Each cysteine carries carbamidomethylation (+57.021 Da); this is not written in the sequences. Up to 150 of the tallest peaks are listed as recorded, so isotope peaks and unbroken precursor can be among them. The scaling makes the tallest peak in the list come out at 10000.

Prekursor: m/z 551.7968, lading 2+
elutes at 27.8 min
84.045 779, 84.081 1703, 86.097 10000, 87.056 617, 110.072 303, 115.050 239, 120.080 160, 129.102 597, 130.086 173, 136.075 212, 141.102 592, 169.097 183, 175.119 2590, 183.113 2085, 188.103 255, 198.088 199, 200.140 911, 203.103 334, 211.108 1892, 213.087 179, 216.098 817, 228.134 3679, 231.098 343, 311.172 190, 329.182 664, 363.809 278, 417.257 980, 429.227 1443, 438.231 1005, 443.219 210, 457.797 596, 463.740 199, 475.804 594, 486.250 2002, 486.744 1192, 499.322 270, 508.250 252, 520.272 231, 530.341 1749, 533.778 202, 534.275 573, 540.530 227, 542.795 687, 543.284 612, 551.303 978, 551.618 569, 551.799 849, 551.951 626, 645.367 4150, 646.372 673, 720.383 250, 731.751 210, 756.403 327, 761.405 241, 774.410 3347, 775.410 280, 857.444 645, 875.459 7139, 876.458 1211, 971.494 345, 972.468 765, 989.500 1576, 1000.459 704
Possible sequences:
* LNTEDIK(gg)R [99%]
Chemical formula: C45H79N15O17; Calculated mass: 1101.5778 Da; Error: +1.1 ppm; Share of listed intensity explained: 80%; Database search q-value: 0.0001; From protein: ATP-citrate synthase (Acly, Q91V92); Position in protein: 160-167; Neutral mass: 1101.579 Da; Order not shown by the fragments: none
Matched peaks:
- 86.097: Imm-L/I
- 875.459: y6
- 645.367: y4
- 228.134: b2
- 774.410: y5
- 175.119: y1
- 486.250: y7-H2O(2+)
- 211.108: b2-NH3
- 530.341: y3
- 989.500: y7
- 429.227: y6-H2O(2+)
- 876.458: y6 13C
- 486.744: y7-NH3(2+)
- 438.231: y6(2+)
- 417.257: y2
- 200.140: a2
- 551.799: prec(2+)
- 216.098: internal-NT
- 84.045: Imm-E-H2O
- 972.468: y7-NH3
- 542.795: prec-H2O(2+)
- 646.372: y4 13C
- 329.182: b3
- 857.444: y6-H2O
- 87.056: Imm-N
- 543.284: prec-NH3(2+)
- 971.494: y7-H2O
- 231.098: internal-TE
- 203.103: internal-TE-CO
- 756.403: y5-H2O
- 775.410: y5 13C
- 188.103: internal-NT-CO
- 198.088: internal-NT-H2O
- 311.172: b3-H2O
- 213.087: internal-TE-H2O

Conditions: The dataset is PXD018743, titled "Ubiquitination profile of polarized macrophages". Sample species: Mus musculus. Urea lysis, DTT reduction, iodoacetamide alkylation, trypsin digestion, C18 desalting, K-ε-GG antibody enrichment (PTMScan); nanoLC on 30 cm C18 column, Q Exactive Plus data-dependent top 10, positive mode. Sample conditions: material: macrophages; treatment: interleukin-4; extract: K-ε-GG ubiquitin remnant peptide enrichment. The proteins had been digested by trypsin. Fragmented by HCD.